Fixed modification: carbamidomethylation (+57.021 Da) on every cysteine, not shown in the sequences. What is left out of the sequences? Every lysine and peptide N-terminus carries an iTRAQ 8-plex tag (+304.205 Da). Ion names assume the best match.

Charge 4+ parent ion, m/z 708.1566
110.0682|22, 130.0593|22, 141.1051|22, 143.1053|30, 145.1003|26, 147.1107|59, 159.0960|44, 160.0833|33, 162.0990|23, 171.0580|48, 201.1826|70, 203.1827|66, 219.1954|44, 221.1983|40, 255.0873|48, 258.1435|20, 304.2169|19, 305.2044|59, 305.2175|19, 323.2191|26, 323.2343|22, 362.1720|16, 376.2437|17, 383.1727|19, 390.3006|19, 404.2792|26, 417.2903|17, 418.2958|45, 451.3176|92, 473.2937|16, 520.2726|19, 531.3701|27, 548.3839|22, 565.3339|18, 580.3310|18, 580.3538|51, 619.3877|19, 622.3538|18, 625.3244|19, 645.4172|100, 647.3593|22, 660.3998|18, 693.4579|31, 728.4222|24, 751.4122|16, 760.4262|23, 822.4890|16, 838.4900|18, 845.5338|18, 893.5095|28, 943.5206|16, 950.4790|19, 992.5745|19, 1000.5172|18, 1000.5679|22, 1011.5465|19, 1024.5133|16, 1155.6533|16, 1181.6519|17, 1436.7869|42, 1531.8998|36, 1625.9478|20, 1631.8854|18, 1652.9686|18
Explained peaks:
| m/z | ion |
|---|---|
| 451.3176 | y1 +K |
| 580.3538 | y2 +E |
| 693.4579 | y3 +I |
| 822.4890 | y4 +E |
| 893.5095 | y5 +A |
| 992.5745 | y6 +V |
| 1155.6533 | y7 +Y |
| 418.2958 | b1 +I |
| 645.4172 | b3 +LN |
| 1000.5679 | b6 +PEE |
| 1181.6519 | b15-NH3²⁺ |
| 390.3006 | a1 |
| 838.4900 | IEKY internal |
Candidates, best first:
1) ILNPEEIEKYVAEIEK (confidence 90%)
PTMs: only the fixed ones
Molecular formula: C108[13C]21H213N28[15N]3O38
Precursor mass error: -11.7 ppm
Explained intensity: 26%
Bond coverage: 10 of 15
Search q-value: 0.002
Protein's organism: Mus musculus
Precursor neutral mass: 2828.597 Da

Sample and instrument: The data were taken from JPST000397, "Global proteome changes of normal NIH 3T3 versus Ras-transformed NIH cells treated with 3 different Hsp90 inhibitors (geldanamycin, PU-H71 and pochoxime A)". The sample is from Mus musculus. Proteins were cut into peptides with trypsin. The spectra were recorded on TripleTOF 5600.